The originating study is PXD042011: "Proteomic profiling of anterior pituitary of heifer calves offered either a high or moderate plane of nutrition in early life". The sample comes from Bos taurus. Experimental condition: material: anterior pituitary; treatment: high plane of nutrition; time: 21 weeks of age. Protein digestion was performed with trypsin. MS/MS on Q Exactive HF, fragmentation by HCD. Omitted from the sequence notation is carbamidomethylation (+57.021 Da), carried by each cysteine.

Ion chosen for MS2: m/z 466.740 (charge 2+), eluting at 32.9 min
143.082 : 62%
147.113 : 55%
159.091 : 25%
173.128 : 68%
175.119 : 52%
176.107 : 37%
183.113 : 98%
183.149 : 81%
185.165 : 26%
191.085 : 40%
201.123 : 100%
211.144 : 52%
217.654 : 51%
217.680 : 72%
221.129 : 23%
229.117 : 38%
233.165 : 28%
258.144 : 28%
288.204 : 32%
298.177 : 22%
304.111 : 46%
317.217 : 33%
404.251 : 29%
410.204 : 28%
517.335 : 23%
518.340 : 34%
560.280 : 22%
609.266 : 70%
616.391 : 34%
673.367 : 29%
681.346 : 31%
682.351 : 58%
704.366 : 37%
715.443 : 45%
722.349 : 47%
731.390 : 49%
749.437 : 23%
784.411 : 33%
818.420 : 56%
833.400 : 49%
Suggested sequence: VEEWLEK
Match confidence: 90%
Formula: C43H65N9O14 | Calculated monoisotopic mass: 931.4651 Da | Intensity explained: 19% | Bonds covered: 3 of 6 | Protein's organism: Bos taurus | Measured neutral mass: 931.465 Da | Residues whose order the peaks leave open: E3-E6
Peak identities: 147.113 y1; 704.366 y5; 833.400 y6; 229.117 b2; 258.144 y2-H2O; 201.123 a2; 159.091 imm(W)